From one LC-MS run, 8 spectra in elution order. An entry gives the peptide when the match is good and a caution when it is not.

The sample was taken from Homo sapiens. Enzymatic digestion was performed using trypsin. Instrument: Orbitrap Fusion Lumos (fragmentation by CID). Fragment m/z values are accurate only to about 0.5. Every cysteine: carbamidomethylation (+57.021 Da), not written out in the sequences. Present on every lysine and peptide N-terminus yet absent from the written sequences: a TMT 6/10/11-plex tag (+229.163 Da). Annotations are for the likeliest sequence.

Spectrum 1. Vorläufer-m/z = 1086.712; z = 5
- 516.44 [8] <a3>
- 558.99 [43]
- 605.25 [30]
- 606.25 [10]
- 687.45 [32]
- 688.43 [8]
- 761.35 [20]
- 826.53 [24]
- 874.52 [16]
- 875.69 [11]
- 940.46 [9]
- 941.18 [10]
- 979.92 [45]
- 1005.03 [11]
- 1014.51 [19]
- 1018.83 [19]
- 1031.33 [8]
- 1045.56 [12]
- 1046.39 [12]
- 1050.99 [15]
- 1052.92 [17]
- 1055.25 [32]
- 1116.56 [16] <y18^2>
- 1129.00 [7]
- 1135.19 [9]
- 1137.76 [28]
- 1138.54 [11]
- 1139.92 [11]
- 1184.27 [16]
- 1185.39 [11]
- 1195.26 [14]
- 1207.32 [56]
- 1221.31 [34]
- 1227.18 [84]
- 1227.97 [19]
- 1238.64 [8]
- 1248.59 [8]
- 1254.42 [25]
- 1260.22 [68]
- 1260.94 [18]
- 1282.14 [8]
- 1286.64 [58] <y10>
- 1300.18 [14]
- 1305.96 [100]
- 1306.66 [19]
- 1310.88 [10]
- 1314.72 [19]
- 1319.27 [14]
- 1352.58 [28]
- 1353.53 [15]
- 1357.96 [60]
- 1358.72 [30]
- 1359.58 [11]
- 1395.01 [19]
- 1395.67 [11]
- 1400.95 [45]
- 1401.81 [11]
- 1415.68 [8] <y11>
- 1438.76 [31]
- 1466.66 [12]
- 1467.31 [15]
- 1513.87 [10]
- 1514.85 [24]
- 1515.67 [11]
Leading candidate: GQENSLCWTALDKNEGEM(ox)ITSKDNLEDETEDDDLFETEFR isolated at M+2
Certainty: toss-up
Lower-ranked matches: MENGVLGNALEGVHVEEEEGEKTEDESLVENNDNIDEEAREELR isolated at M+2 (long shot)
More than one sequence is compatible with the scan.

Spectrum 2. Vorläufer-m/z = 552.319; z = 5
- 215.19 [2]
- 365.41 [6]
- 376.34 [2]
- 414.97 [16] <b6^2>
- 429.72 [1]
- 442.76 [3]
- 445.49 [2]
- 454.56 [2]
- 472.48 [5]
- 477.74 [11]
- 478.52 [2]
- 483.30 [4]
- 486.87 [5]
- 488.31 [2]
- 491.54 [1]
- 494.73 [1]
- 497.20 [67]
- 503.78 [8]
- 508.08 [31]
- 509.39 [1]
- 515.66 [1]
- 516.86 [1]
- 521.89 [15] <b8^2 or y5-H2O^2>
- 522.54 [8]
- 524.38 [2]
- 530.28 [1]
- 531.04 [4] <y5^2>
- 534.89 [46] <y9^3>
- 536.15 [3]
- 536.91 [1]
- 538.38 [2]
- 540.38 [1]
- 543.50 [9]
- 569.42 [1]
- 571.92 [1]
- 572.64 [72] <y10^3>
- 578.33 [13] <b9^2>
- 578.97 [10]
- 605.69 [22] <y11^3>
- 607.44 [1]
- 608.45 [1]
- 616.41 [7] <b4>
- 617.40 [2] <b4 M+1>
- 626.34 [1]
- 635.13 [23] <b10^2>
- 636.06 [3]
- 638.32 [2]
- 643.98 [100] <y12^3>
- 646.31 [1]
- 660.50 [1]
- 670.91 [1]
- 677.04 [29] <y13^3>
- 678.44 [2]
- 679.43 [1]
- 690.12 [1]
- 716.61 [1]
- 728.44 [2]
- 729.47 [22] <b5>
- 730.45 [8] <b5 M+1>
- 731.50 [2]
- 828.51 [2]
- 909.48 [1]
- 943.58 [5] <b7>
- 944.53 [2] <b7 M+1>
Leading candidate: VTEGLVDVILYHQPDDKK isolated at M+1
Certainty: likely
Lower-ranked matches: VTEGLVDVILYHQ(deam)PDDKK (long shot)
A deamidated peptide is hard to tell from a heavier isotope of the unmodified one.

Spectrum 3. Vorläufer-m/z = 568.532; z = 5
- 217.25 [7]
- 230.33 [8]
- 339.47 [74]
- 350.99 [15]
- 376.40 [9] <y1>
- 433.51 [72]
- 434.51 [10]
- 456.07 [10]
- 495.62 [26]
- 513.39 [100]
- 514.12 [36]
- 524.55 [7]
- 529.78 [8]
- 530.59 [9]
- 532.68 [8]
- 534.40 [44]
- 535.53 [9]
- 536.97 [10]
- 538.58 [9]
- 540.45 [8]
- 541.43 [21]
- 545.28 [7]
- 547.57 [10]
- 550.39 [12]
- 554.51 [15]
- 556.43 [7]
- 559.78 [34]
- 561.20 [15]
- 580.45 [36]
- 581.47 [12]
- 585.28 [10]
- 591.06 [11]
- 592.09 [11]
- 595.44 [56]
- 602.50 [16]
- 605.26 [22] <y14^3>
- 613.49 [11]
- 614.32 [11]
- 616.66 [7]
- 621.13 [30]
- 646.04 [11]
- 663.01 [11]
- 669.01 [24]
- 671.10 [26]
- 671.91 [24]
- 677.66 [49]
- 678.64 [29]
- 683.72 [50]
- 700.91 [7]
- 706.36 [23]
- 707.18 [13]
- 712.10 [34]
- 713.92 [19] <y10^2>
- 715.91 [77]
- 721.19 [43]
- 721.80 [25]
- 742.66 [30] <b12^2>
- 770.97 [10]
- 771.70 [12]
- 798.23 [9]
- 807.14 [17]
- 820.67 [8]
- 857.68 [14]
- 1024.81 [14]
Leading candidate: VLQLINDNTATALSYGVFRRK isolated at M+1
Certainty: toss-up
Lower-ranked matches: none close

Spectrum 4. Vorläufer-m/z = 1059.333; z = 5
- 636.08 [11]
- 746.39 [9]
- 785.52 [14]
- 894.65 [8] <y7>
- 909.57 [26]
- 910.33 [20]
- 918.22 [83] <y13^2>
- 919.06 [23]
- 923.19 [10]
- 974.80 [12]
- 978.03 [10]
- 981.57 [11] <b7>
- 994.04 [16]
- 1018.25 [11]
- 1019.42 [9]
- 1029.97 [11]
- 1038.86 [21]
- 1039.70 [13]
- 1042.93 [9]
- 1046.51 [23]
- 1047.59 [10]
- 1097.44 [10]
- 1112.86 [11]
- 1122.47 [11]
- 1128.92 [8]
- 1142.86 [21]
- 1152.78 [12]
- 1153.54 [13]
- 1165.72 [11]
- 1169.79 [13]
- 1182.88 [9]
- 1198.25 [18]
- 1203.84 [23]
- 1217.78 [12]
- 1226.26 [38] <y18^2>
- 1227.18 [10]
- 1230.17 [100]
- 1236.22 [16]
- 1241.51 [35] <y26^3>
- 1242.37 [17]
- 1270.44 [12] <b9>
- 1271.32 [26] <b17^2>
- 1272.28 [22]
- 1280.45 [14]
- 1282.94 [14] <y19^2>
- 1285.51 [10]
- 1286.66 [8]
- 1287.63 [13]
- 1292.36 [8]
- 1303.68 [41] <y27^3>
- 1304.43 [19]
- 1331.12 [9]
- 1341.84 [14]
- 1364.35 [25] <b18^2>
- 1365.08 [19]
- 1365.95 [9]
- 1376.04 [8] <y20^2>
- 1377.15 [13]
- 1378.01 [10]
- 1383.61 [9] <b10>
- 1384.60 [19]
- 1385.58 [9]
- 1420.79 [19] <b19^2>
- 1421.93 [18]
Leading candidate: MFSEADACELWIDEKEQWLNNM(ox)QIPEKLEDLEVIQHR isolated at M+2
Certainty: likely
Lower-ranked matches: MFSEADACELWIDEKEQWLNN(deam)M(ox)QIPEKLEDLEVIQHR isolated at M+1 (long shot); MFSEADACELWIDEKEQWLN(deam)NM(ox)QIPEKLEDLEVIQHR isolated at M+1 (long shot)
A deamidated peptide is hard to tell from a heavier isotope of the unmodified one.

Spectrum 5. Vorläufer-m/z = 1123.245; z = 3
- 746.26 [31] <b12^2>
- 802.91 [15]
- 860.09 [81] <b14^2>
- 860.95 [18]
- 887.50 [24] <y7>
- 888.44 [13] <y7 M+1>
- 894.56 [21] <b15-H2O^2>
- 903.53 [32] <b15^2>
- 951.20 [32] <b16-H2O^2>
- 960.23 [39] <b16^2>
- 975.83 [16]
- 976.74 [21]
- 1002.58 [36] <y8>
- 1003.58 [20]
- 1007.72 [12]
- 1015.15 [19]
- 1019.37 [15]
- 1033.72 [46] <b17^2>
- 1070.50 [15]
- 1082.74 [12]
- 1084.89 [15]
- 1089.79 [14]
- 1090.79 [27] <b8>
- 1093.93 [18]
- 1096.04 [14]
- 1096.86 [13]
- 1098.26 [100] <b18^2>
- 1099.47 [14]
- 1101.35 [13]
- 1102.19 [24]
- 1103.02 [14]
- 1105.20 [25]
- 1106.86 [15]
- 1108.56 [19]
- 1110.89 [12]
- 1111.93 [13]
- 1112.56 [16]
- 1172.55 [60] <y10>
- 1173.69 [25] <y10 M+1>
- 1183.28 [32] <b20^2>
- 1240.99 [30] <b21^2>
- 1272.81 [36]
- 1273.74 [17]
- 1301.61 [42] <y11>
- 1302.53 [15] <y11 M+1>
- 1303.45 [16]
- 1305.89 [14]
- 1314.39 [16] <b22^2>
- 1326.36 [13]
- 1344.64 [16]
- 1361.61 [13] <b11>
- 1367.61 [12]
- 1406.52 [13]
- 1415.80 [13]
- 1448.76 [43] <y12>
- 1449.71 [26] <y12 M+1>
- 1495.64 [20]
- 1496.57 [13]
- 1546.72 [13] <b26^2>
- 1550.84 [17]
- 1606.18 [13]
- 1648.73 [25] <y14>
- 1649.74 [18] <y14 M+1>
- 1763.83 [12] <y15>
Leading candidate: RTLSSSTQASLEIDSLFEGIDFYTSITR isolated at M+1
Certainty: very likely
Lower-ranked matches: none close
PTMs: only the fixed ones | Bonds covered: 13 of 27

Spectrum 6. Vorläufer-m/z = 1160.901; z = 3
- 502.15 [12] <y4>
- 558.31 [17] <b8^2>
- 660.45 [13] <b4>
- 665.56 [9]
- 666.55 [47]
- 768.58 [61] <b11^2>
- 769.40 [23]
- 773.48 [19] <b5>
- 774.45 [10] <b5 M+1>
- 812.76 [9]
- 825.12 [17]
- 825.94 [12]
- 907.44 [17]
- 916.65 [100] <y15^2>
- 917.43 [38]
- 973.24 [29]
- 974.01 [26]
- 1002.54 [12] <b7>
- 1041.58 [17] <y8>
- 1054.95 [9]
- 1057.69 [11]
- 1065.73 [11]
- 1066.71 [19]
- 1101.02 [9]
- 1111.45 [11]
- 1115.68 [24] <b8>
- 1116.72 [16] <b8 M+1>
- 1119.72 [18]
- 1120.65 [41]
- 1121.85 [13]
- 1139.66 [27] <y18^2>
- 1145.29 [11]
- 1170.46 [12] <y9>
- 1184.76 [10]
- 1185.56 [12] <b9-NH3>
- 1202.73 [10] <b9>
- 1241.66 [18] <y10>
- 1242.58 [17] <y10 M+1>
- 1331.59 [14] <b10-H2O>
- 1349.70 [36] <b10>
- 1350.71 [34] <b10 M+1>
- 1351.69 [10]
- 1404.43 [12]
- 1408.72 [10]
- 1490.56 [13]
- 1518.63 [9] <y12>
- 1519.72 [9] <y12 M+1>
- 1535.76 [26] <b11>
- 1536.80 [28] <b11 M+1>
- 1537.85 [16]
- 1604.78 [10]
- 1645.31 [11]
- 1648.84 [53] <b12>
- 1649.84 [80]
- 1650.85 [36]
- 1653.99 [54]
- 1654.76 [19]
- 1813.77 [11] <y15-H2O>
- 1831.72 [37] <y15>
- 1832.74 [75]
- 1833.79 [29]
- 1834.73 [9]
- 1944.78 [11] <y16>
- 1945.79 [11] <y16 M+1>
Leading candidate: YPAVINDISFWLPSENYAENDFYDLVR isolated at M+1
Certainty: toss-up
Lower-ranked matches: none close

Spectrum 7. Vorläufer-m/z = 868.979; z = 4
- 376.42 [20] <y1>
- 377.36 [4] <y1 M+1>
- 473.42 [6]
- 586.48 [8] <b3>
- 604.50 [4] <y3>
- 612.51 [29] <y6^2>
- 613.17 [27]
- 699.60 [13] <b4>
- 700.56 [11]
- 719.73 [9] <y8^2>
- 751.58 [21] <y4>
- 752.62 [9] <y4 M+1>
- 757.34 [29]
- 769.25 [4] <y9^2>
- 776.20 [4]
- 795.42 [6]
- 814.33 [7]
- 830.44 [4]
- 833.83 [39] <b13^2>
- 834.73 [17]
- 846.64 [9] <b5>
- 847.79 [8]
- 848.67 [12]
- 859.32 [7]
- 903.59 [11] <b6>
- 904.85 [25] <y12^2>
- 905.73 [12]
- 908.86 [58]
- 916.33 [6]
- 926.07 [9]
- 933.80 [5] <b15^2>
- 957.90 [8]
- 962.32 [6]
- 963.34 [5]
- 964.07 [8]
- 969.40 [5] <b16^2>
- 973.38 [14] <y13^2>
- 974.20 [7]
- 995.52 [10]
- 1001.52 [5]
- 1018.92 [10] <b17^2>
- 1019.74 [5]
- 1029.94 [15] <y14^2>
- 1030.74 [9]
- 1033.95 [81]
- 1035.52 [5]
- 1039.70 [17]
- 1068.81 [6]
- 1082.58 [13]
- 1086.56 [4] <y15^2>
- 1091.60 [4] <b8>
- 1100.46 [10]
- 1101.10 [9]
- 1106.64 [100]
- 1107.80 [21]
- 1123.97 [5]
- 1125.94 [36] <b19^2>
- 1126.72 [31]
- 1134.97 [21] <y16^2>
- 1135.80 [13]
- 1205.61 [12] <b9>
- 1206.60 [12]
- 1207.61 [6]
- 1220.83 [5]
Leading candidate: ENILFGMGNPLLDISAVVDKDFLDK and a sodium ion in place of a proton (+21.982 Da), position not fixed by the fragments
Certainty: very likely
Lower-ranked matches: none close

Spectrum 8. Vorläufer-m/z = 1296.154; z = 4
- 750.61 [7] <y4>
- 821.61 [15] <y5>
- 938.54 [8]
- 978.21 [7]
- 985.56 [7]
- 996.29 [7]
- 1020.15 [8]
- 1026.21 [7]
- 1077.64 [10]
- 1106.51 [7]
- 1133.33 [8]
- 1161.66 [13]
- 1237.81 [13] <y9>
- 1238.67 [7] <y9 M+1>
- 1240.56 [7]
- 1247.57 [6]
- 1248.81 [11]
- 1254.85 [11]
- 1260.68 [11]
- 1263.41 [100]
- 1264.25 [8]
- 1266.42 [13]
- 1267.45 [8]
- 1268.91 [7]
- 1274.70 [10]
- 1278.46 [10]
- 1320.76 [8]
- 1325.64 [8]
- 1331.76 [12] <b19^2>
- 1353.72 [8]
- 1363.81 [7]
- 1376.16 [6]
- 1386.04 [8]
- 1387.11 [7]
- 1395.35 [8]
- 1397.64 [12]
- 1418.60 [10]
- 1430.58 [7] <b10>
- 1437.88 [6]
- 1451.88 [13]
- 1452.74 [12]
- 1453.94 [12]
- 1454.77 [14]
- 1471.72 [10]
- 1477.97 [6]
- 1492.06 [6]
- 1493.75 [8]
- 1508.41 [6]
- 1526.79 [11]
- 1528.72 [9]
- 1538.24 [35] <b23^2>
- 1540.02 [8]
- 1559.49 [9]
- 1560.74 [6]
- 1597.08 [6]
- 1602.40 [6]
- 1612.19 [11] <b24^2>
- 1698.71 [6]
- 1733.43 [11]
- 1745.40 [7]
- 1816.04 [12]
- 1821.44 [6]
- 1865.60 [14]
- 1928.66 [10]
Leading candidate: LQ(deam)IQCVVEDDKVGTDMLEEQITAFEDYVQSMDVAAFNKI isolated at M+1
Certainty: long shot
Lower-ranked matches: LQIQ(deam)CVVEDDKVGTDMLEEQITAFEDYVQSMDVAAFNKI isolated at M+1 (long shot); LQIQCVVEDDKVGTDMLEEQITAFEDYVQSMDVAAFNKI isolated at M+2 (long shot); LQIQCVVEDDKVGTDMLEEQITAFEDYVQ(deam)SMDVAAFNKI isolated at M+1 (long shot)
A deamidated peptide is hard to tell from a heavier isotope of the unmodified one.